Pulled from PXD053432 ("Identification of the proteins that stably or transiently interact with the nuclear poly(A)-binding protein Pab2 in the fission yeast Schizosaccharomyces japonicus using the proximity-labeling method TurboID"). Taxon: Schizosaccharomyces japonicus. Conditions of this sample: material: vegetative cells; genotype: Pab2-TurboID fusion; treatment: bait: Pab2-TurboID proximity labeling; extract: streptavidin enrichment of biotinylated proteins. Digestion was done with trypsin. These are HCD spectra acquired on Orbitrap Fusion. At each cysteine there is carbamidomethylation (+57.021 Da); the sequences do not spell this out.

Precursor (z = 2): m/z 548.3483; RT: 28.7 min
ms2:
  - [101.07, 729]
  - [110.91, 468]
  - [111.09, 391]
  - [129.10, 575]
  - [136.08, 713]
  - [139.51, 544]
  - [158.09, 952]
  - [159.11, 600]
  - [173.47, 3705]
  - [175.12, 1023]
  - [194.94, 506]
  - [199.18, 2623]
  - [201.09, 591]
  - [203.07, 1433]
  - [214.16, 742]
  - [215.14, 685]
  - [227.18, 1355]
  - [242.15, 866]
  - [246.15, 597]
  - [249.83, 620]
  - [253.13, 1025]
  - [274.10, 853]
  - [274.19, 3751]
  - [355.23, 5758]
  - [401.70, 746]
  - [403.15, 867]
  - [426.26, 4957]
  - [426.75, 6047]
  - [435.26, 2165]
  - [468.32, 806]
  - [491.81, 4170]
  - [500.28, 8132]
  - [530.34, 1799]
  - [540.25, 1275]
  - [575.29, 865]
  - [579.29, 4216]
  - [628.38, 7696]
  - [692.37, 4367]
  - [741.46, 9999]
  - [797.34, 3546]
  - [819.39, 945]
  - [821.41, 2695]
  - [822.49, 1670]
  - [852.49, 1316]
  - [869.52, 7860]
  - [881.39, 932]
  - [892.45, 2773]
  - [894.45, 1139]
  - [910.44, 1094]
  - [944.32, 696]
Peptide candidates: {"LLQIKPEVR": "confident"}
Elemental formula: C50H90N14O13
Monoisotopic mass: 1094.6812 Da
Error: +0.8 ppm
Share of listed intensity explained: 62%
Precursor neutral mass: 1094.682 Da
Order taken from the database: P6-E7
Ion assignments: Imm-Q = 101.07 | y1-17 = 158.09 | y1 = 175.12 | a2 = 199.18 | internal LQ-28 = 214.16 | b2 = 227.18 | internal LQ = 242.15 | y2 = 274.19 | b3 = 355.23 | y7-18^2 = 426.26 | y7-17^2 = 426.75 | y7^2 = 435.26 | b4 = 468.32 | y8^2 = 491.81 | y4 = 500.28 | y5 = 628.38 | y6 = 741.46 | y7-17 = 852.49 | y7 = 869.52
Likely interfering peptide: SDAEIEQFR/2 at m/z 547.76, with b2 = 203.07 | b3 = 274.10 | b4 = 403.15 | y4 = 579.29 | y5 = 692.37 | y6 = 821.41 | y7 = 892.45